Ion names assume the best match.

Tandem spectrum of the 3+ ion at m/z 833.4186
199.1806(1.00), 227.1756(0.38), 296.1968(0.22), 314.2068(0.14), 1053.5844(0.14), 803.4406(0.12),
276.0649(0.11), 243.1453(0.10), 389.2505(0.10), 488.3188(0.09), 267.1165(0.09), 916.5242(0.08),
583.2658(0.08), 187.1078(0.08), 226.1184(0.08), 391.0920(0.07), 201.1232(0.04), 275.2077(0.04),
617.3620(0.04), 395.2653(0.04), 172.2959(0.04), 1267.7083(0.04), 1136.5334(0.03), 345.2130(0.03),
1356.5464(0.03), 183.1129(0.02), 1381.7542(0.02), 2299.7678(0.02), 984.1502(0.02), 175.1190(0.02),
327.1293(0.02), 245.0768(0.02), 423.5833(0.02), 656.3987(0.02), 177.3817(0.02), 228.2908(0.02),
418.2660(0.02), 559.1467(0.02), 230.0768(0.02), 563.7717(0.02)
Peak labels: 275.2077: y2 +KK; 389.2505: y3 +N; 488.3188: y4 +V; 617.3620: y5 +E; 803.4406: y6 +W; 916.5242: y7 +L; 1053.5844: y8 +H; 1267.7083: y10 +TI; 1381.7542: y11 +N; 1136.5334: y19²⁺; 227.1756: b2 +II; 314.2068: b3 +S; 296.1968: b3-H2O; 395.2653: b4-H2O; 199.1806: a2; 183.1129: IS-H2O internal; 187.1078: SV internal; 201.1232: IS internal; 243.1453: NK internal; 276.0649: C[+57.0215]D internal; 391.0920: C[+57.0215]DD internal
Candidates, best first:
- IISVC[+57.0215]DDGEQNTIHLWEVNKK 0.99
Formula: C108H172N30O36S
Mass error: +2.7 ppm
Bond coverage: 11 of 20
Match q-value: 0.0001
Stretches of unproven order: V4-Q10, T12-I13

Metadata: Digest: trypsin. Which instrument? Q Exactive.